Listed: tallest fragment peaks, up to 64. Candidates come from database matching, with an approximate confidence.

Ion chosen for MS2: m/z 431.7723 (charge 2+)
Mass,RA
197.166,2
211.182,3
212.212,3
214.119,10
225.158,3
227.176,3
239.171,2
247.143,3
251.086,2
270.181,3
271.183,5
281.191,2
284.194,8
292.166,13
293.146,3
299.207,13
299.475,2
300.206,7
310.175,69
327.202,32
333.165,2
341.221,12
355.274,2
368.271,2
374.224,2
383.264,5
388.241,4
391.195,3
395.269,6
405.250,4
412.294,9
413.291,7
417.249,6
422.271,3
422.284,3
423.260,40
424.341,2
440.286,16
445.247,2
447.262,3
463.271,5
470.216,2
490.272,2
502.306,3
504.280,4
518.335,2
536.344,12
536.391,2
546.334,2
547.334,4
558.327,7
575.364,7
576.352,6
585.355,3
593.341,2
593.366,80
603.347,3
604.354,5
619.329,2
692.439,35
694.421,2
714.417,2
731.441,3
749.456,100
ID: LGVGLIYK
P(correct): 99%
Calculated mass: 861.5324 Da
Precursor error: -2.7 ppm
Explained intensity: 75%
Bond coverage: 6 of 7
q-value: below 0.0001
Protein match: 2-dehydro-3-deoxyphosphooctonate aldolase (kdsA, B8H5A9)
Species: Caulobacter vibrioides
Observed mass: 861.530 Da
Ion assignments: internal GVG at 214.119, internal LI at 227.176, b(3) at 270.181, internal GLI at 284.194, y(2)-H2O at 292.166, y(2)-NH3 at 293.146, a(4) at 299.207, y(2) at 310.175, b(4) at 327.202, internal VGLI at 383.264, y(3)-H2O at 405.250, a(5) at 412.294, b(5)-H2O at 422.271, y(3) at 423.260, b(5) at 440.286, internal GLIY at 447.262, y(4)-H2O at 518.335, y(4) at 536.344, y(5) at 593.366, y(6) at 692.439, y(7) at 749.456

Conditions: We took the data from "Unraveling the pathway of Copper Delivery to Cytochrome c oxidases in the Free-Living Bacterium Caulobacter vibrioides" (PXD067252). Sample: Caulobacter vibrioides NA1000. Washed cell pellets lysed by pressure disruption with 0.01% SDS; FASP with DTT/iodoacetamide and overnight trypsin digestion; nanoElute C18 25 cm nano-LC coupled to timsTOF Pro, DDA-PASEF, Mascot search. Sample details: strain: NA1000; material: whole cells. The digesting enzyme was trypsin. The instrument used was timsTOF Pro.